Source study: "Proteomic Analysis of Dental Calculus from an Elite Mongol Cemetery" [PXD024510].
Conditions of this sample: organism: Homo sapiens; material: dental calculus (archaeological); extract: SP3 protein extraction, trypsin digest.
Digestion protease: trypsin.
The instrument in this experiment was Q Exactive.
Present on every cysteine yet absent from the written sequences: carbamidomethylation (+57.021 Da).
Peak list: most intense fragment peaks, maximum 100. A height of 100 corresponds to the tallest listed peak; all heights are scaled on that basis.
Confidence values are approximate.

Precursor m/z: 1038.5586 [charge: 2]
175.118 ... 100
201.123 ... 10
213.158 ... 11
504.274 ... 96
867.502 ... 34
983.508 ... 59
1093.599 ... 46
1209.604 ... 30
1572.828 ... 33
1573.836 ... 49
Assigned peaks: [(175.12, "y1+ +R"), (504.27, "y4+ +VTE"), (983.51, "y9+"), (1209.60, "y11+ +PE"), (213.16, "b2+ +VI"), (867.50, "b8+"), (1093.60, "b10+ +PE"), (1572.83, "b15+"), (201.12, "internal-VT"), (1573.84, "b15+ isotope")]
Best candidate: VIAQLRGEPEPGLPDVTER 90%
Elemental formula: C90H150N26O30 | Bonds covered: 5 of 18 | Residues the ladder does not order: V1-I2, A3-E8, P9-E10, P11-D15, V16-E18